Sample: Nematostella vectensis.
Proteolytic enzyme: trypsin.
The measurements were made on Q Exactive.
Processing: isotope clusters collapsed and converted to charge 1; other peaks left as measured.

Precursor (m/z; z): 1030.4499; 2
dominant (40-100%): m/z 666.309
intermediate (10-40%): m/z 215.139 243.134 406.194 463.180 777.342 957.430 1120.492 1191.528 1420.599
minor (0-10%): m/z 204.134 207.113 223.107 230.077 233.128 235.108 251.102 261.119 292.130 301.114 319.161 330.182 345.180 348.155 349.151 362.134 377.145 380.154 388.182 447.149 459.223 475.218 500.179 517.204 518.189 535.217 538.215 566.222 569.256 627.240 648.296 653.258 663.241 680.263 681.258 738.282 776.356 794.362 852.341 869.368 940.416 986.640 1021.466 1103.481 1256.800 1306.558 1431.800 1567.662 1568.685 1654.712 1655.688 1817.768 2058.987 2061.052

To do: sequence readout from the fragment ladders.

Precursor record: m/z 1030.4499 | charge 2+ | neutral mass 2058.885 Da.

y series, read from the C-terminus, beginning at water plus a proton (19.018):
y2 204.134: +185.116 = a mass that would fit G + K
y3 319.161: +115.027 = D
y5 569.256: +250.095 = a mass that would fit S + Y
y6 666.309: +97.053 = P
y7 794.362: +128.053 = Q
y8 957.430: +163.068 = Y
y9 1120.492: +163.062 = Y
y10 1191.528: +71.036 = A
y11 1306.558: +115.030 = D
y12 1420.599: +114.041 = N
y13 1567.662: +147.063 = F
y15 1817.768: +250.106 = a mass that would fit S + Y
Subtract the last y ion from the whole peptide (MH+): 242.12 = a mass that would fit E + L/I, or K + N

Stepping through the b ions from the N-terminus, beginning from a proton (1.007):
b2 243.134: +242.127 = a mass that would fit E + L/I, or K + N
b3 406.194: +163.060 = Y
b 869.368: +463.174 = an unread stretch
b 1654.712: +785.344 = an unread stretch

b 406.194 plus y 1567.662 differs from the neutral mass plus two protons by 87.04 = S
b 1654.712 plus y 569.256 differs from the neutral mass plus two protons by 163.07 = Y
b 1654.712 plus y 319.161 differs from the neutral mass plus two protons by 87.03 = S

From these steps alone: {242.127}YSFNDAYYQPYSD{185.116}.

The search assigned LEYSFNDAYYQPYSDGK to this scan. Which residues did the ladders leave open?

LE weighs 242.127, for the gap of 242.127.
GK weighs 185.116, for the gap of 185.116.
The peptide's calculated mass is 2058.885 Da.

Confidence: 0.99
Marked peaks: 204.13 [y2], 319.16 [y3], 569.26 [y5], 666.31 [y6], 794.36 [y7], 957.43 [y8], 1120.49 [y9], 1191.53 [y10], 1306.56 [y11], 1420.60 [y12], 1567.66 [y13], 1817.77 [y15], 243.13 [b2], 406.19 [b3], 869.37 [b7], 1654.71 [b13], 648.30 [y6-H2O], 776.36 [y7-H2O], 777.34 [y7-NH3], 388.18 [b3-H2O], 475.22 [b4-H2O], 852.34 [b7-NH3], 215.14 [a2], 207.11 [int(SF-CO)], 223.11 [int(YS-CO)], 230.08 [int(ND)], 235.11 [int(SF)], 251.10 [int(YS)], 292.13 [int(YQ)], 301.11 [int(NDA)], 348.16 [int(PYS)], 349.15 [int(SFN)], 377.15 [int(FND)], 463.18 [int(PYSD)]